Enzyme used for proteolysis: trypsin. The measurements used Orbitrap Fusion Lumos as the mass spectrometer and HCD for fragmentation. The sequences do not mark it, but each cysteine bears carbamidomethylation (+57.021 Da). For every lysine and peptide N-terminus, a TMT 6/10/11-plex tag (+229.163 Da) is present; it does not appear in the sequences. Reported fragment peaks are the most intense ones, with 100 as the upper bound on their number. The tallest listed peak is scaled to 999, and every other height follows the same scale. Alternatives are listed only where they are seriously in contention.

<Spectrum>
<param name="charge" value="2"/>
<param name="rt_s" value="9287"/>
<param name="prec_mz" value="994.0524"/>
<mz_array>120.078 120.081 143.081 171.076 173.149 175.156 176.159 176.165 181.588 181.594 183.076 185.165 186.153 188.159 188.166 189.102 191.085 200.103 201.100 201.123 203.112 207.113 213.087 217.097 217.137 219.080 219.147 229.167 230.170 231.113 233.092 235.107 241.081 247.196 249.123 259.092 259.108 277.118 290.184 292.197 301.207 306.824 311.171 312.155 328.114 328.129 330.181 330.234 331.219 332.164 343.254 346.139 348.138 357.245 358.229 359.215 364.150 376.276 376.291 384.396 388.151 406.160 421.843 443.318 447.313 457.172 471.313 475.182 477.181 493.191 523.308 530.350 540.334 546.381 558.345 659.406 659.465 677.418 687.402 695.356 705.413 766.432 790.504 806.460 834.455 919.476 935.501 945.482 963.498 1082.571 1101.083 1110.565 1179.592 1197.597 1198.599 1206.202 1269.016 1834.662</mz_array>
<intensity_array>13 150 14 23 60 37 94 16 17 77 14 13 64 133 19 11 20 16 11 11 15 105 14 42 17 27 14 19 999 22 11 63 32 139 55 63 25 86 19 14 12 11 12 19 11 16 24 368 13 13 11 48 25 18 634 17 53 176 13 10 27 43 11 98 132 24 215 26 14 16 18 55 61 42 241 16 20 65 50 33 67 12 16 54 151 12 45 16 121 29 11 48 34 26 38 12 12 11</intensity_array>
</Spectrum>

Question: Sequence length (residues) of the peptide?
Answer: Residues: 13.

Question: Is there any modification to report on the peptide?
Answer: None.

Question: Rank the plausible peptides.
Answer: {"QLSFEEFSMLVAK": "very high, 99%"}

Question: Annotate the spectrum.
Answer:
immonium F: 120.081
internal SM-28: 191.085
internal LS: 201.123
internal SF-28: 207.113
internal SF-18: 217.097
internal SM: 219.080
intact tag: 230.170
internal SF: 235.107
internal EE-18: 241.081
internal FE-28: 249.123
internal EE: 259.092
internal FE-18: 259.108
internal FE: 277.118
a1: 330.234
internal SML: 332.164
internal SFE-18: 346.139
b1: 358.229
internal SFE: 364.150
y1: 376.276
internal FEE-18: 388.151
internal FEE: 406.160
a2: 443.318
y2: 447.313
b2: 471.313
internal SFEE: 493.191
a3: 530.350
b3-18: 540.334
y3: 546.381
b3: 558.345
y4: 659.465
a4: 677.418
b4-18: 687.402
b4: 705.413
y5: 790.504
a5: 806.460
b5: 834.455
a6: 935.501
b6-18: 945.482
b6: 963.498
a7: 1082.571
b7: 1110.565
b8-18: 1179.592
b8: 1197.597
b8 iso1: 1198.599

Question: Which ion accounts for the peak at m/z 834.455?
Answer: The peak at m/z 834.455 comes from b5, that is, the first 5 residues (QLSFE), charge 1+.

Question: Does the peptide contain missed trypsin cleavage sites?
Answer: No missed sites.

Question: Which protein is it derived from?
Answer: Protein S100-A9 (A0A8D1FV20), residues 151 to 163 (shared; other genes: 2).